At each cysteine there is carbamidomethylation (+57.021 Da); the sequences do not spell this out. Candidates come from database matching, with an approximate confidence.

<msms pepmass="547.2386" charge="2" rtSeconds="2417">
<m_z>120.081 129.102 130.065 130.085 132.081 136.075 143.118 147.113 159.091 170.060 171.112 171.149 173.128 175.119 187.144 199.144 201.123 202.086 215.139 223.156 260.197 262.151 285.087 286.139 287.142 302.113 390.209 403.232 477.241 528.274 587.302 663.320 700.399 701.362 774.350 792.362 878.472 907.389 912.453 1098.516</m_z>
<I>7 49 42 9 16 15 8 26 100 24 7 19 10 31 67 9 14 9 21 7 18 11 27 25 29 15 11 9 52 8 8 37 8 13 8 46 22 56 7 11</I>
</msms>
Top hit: WDEWSQSR
Match probability: 99%
Runners-up: -
PTMs: none; Formula: C48H64N14O16; Monoisotopic mass: 1092.4625 Da; Explained intensity: 40%; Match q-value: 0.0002; Protein: Theronine dehydrogenase-like Zn-dependent dehydrogenase (Ferpe_1637, H9UDV2); Location: 59-66; Measured neutral mass: 1092.463 Da; Order taken from the database: none
Ion assignments: 175.119 y1, 262.151 y2, 390.209 y3, 477.241 y4, 663.320 y5, 792.362 y6, 907.389 y7, 302.113 b2, 774.350 y6-H2O, 159.091 W immonium

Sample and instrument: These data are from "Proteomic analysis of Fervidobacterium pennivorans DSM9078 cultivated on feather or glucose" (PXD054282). Organism(s): Fervidobacterium pennivorans DSM 9078. Sample conditions: strain: DSM 9078; genome: CP003260. Protease used: trypsin. Instrument: Orbitrap Exploris 480.